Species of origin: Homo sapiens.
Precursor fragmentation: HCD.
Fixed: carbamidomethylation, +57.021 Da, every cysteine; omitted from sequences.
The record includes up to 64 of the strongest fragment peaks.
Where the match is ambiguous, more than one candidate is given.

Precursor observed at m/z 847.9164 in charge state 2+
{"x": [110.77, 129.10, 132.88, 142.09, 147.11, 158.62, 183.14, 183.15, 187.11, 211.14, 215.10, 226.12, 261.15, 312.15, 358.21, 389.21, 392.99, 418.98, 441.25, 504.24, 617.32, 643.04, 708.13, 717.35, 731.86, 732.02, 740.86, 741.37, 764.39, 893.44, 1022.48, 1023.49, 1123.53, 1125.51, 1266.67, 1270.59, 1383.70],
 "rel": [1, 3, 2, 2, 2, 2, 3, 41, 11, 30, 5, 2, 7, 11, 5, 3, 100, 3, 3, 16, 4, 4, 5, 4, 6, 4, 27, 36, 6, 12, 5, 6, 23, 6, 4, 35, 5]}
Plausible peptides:
1. DVPIFTEEFLDQNK, 0.99
PTMs: none
Chemical formula: C77H115N17O26
Protein match: SWI/SNF-related matrix-associated actin-dependent regulator of chromatin subfamily E member 1-related (HMG20B, Q9P0W2)
Protein positions: 184-197
Order not shown by the fragments: D1-V2
Fragment annotation: 129.10 y1-H2O, 147.11 y1, 183.15 PI-CO internal, 187.11 a2, 211.14 PI internal, 215.10 b2, 261.15 y2, 312.15 b3, 358.21 PIF internal, 389.21 y3, 504.24 y4, 617.32 y5, 717.35 PIFTEE internal, 731.86 y12-H2O++, 740.86 y12++, 764.39 y6, 893.44 y7, 1022.48 y8, 1023.49 y8 13C, 1123.53 y9, 1270.59 y10, 1383.70 y11